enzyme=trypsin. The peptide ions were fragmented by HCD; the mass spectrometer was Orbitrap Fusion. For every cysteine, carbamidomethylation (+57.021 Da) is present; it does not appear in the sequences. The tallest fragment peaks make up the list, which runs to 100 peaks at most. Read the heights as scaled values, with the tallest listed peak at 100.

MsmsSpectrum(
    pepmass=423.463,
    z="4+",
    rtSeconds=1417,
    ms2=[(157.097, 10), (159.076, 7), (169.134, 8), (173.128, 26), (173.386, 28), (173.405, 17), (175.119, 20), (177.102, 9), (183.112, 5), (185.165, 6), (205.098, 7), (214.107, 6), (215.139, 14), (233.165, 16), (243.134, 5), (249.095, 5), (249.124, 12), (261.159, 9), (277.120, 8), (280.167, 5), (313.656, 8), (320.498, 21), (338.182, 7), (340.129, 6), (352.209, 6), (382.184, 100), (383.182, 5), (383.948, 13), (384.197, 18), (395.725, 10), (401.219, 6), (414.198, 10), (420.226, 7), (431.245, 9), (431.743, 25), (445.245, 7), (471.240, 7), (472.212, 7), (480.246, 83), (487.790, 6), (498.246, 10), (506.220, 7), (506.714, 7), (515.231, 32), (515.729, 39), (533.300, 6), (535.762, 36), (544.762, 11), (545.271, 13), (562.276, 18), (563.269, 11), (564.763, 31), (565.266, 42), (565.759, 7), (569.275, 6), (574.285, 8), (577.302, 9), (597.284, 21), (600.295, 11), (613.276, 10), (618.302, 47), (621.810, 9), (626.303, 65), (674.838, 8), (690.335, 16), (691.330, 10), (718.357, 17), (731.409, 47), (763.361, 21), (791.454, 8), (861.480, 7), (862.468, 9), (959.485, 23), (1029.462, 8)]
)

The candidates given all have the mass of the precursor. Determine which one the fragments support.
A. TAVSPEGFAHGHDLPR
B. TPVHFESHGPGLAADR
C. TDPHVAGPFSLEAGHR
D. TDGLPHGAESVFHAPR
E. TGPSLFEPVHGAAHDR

E fits best. Matched b and y ions per candidate: 2 for A, 2 for B, 5 for C, 2 for D and 16 for E.

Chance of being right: 99%
Ion assignments: 159.076 b2; 175.119 y1; 205.098 y3-H2O 2+; 214.107 y3 2+; 233.165 LF-CO internal; 249.124 FE-CO internal; 261.159 LF internal; 277.120 FE internal; 313.656 y6 2+; 320.498 y9 3+; 382.184 y7 2+; 383.948 y14 4+; 384.197 y14 4+ 13C; 445.245 PSLF internal; 471.240 y9-H2O 2+; 480.246 y9 2+; 498.246 y4; 535.762 y10-H2O 2+; 544.762 y10 2+; 569.275 y5; 574.285 PSLFE internal; 618.302 y11 2+; 626.303 y6; 674.838 y12 2+; 718.357 y13 2+; 763.361 y7; 959.485 y9